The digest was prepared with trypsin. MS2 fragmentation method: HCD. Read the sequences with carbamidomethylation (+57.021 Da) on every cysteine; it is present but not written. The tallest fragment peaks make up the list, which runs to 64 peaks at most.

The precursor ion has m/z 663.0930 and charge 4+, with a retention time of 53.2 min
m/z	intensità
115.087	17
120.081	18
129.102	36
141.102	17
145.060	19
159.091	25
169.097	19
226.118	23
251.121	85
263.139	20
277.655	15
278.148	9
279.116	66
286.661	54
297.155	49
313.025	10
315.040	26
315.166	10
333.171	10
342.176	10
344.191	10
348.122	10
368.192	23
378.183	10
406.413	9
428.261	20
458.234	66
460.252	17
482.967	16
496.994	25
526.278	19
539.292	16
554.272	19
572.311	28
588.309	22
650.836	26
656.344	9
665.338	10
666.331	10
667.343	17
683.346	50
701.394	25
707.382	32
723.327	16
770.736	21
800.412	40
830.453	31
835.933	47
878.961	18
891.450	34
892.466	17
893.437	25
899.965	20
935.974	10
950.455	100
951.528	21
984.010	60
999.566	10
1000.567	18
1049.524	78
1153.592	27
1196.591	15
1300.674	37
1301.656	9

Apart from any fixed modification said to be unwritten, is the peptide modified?
Nope.

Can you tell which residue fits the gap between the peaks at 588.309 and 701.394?
That is a gap of 113.085, so it matches leucine or isoleucine (L/I) (residue mass 113.084).

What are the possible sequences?
GSAKNPQPAQAWLFSDHLIQQQGK - 0.99

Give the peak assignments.
460.252 [y4]; 588.309 [y5]; 701.394 [y6]; 951.528 [y8]; 1153.592 [y10]; 1300.674 [y11]; 650.836 [y11²⁺]; 707.382 [y12²⁺]; 800.412 [y13²⁺]; 835.933 [y14²⁺]; 899.965 [y15²⁺]; 984.010 [y17²⁺]; 656.344 [y17³⁺]; 145.060 [b2]; 344.191 [b4]; 458.234 [b5]; 278.148 [b6²⁺]; 683.346 [b7]; 342.176 [b7²⁺]; 129.102 [y1-H2O]; 315.166 [y3-NH3]; 1049.524 [y9-NH3]; 891.450 [y15-NH3²⁺]; 665.338 [b7-H2O]; 333.171 [b7-H2O²⁺]; 141.102 [PA-CO internal]; 169.097 [PA internal]; 226.118 [PQ internal]; 297.155 [QPA internal]; 368.192 [PAQA internal]; 554.272 [PAQAW internal]; 120.081 [imm(F)]; 159.091 [imm(W)]

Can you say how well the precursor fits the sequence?
Calculated m/z 663.0938 implies an error of -1.1 ppm.

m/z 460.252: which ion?
m/z 460.252 is y4: the last 4 residues (QQGK), charge 1+.